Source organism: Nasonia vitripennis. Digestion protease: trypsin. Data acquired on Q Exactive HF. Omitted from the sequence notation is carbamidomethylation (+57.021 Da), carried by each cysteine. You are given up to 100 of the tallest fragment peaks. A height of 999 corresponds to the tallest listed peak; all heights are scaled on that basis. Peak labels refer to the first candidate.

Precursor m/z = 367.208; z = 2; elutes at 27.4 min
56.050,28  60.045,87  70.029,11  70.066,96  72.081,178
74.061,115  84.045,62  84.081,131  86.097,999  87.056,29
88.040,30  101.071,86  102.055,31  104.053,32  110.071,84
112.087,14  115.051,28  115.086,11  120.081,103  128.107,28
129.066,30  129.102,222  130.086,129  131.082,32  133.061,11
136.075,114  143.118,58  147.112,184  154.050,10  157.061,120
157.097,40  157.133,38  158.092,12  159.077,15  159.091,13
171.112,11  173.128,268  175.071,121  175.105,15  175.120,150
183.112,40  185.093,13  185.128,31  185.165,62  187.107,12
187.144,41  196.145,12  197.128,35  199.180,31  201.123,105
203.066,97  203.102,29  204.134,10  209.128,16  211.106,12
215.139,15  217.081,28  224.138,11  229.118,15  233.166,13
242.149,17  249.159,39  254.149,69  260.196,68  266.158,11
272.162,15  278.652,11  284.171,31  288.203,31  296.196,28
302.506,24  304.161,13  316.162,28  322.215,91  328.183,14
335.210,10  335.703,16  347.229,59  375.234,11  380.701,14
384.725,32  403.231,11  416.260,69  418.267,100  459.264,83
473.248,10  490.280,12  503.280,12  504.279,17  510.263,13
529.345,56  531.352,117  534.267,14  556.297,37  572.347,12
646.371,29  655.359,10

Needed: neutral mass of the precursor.
With 1.00728 as the proton mass, (m/z − 1.00728) × 2 = 732.401 Da.

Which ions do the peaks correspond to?
147.112 y1 +K
260.196 y2 +L
347.229 y3 +S
418.267 y4 +A
531.352 y5 +L
646.371 y6 +D
203.066 b2 +SD
129.102 y1-18
130.086 y1-17
201.123 y4-17(2+)
60.045 a1
175.071 a2
254.149 int LAS-18
272.162 int LAS
84.081 Imm-K-17
86.097 Imm-L/I
88.040 Imm-D

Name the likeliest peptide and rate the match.
SDLASLK
Conf.: 0.99
Lower-ranked matches: none

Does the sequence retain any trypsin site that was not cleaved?
Zero.

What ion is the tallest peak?
The peak at m/z 86.097 is the ion Imm-L/I, which here means the immonium ion of leucine or isoleucine.